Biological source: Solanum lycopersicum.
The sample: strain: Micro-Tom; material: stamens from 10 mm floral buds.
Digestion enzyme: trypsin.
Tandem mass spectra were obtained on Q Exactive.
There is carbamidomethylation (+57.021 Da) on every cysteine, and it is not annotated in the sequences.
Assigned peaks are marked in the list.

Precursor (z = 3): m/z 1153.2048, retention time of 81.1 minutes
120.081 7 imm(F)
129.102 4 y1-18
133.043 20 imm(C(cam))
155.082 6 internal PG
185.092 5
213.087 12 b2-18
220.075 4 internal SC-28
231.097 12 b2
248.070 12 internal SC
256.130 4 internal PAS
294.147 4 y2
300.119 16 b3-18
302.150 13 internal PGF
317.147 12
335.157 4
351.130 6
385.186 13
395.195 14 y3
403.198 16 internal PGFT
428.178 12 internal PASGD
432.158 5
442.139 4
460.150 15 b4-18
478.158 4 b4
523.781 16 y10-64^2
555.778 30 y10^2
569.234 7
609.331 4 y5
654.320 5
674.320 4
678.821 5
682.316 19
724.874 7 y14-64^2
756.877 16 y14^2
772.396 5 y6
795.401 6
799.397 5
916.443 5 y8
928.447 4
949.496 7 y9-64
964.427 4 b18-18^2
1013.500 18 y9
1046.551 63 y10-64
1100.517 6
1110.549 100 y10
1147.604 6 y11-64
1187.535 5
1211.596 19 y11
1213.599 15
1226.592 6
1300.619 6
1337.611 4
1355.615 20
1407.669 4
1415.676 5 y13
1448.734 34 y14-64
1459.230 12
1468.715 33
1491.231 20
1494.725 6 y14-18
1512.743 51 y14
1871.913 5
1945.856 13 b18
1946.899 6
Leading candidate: ETSCPASGDFVISHSQELPGFTPPGSYTLTM(+15.99)K
Conf.: very likely
Chemical formula: C151H229N37O52S2; Calculated mass: 3456.5854 Da; Mass error: +2.1 ppm; Intensity explained: 70%; Backbone bonds with an ion: 12 of 31; Organism: Solanum lycopersicum; Residues whose order the peaks leave open: E1-T2, S3-C4, P5-L18, G20-F21, G25-S26, T28-L29, M31-K32